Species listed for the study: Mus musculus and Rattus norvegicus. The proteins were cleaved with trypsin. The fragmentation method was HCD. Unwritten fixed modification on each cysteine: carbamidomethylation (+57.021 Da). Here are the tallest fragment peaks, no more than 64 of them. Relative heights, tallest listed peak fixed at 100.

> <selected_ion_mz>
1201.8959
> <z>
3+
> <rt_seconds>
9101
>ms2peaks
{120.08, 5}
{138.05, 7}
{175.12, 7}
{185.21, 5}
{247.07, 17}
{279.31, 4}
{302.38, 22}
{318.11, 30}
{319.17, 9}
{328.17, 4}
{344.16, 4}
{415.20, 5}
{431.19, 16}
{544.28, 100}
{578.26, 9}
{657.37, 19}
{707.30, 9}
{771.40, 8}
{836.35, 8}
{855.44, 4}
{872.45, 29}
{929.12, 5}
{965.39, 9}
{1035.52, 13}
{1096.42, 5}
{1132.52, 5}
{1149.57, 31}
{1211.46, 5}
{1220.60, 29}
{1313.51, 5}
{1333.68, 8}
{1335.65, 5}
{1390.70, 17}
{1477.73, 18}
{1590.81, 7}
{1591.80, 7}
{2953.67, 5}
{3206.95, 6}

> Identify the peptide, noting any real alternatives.
N(+0.98)MALFEEEMDTSPMVSSLLSGLANYTNLPQGSR (prob. 0.98)

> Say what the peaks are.
120.08: imm F, 175.12: y1, 247.07: b2, 318.11: b3, 319.17: y3, 328.17: internal-PMV, 415.20: internal-SPMV, 431.19: b4, 544.28: y5, 578.26: b5, 657.37: y6, 707.30: b6, 771.40: y7, 836.35: b7, 855.44: y8-NH3, 872.45: y8, 965.39: b8, 1035.52: y9, 1096.42: b9, 1132.52: y10-NH3, 1149.57: y10, 1211.46: b10, 1220.60: y11, 1333.68: y12, 1390.70: y13, 1477.73: y14, 1590.81: y15, 1591.80: y15+i

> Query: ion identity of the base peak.
Ion y5 is the peak at m/z 544.28: the last 5 residues (PQGSR), charge 1+.

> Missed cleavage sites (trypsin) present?
No.